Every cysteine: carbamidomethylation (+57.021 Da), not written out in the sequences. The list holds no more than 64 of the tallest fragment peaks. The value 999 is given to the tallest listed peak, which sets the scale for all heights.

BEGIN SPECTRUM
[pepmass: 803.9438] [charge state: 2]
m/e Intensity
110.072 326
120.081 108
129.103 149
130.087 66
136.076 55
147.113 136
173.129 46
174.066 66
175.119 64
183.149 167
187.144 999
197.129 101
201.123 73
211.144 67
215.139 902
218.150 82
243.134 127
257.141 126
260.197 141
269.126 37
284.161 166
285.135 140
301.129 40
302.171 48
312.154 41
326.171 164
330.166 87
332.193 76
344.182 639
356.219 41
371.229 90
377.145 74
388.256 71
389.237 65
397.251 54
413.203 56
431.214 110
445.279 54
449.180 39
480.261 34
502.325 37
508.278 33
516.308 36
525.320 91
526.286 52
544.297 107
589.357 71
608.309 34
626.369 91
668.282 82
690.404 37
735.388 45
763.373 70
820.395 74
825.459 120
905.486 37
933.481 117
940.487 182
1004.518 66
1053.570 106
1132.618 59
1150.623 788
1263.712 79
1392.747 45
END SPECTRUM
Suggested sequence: TIELPIDAQTHGLAK 99%
Bond coverage: 11 of 14
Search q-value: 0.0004
Precursor neutral mass: 1605.873 Da
Ion assignments: 110.072 [H immonium]; 129.103 [y1-H2O]; 130.087 [y1-NH3]; 147.113 [y1]; 183.149 [LP-CO internal]; 187.144 [a2]; 197.129 [b2-H2O]; 201.123 [y2-NH3]; 211.144 [LP internal]; 215.139 [b2]; 218.150 [y2]; 243.134 [IE internal]; 326.171 [b3-H2O]; 344.182 [b3]; 356.219 [IEL internal]; 371.229 [y4-NH3]; 388.256 [y4]; 525.320 [y5]; 626.369 [y6]; 825.459 [y8]; 940.487 [y9]; 1053.570 [y10]; 1132.618 [y11-H2O]; 1150.623 [y11]; 1263.712 [y12]; 1392.747 [y13]

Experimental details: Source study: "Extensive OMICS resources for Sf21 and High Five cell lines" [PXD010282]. The study covers Spodoptera frugiperda and Trichoplusia ni. Sample details: strain: Sf21; material: cells; extract: tryptic peptides, high pH reversed-phase prefractionated; method: MaxQuant Andromeda peak list, HCD FTMS. The protein sample was treated with trypsin for digestion. Note that fragments of known charge are reported as if singly charged.